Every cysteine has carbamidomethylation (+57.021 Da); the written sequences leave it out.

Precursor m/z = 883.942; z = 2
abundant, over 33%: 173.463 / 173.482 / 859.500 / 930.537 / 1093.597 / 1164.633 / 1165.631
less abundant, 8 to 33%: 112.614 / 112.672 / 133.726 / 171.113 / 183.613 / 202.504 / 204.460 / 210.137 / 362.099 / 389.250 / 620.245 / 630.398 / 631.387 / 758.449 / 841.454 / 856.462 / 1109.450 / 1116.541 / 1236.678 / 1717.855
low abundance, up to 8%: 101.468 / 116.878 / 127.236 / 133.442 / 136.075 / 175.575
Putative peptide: GLMDDAAYATQQLTLR
Probability: 99%
Close rivals: -
Modified residues: none
Formula: C75H123N21O26S
Cleavages seen: 8 of 15
Neutral mass: 1765.869 Da
Residues whose order the peaks leave open: G1-L2, M3-A6, Q12-L13, T14-R16
Annotation: y3 389.250, y5 630.398, y6 758.449, y7 859.500, y8 930.537, y9 1093.597, y10 1164.633, b2 171.113, internal MDD 362.099, Imm-Y 136.075, y10 isotope 1165.631

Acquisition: In terms of species, the sample is from Schizosaccharomyces japonicus. Conditions of this sample: material: vegetative cells; genotype: Pab2-TurboID fusion; treatment: bait: Pab2-TurboID proximity labeling; extract: streptavidin enrichment of biotinylated proteins. Digested with trypsin. Setup: Orbitrap Fusion, HCD.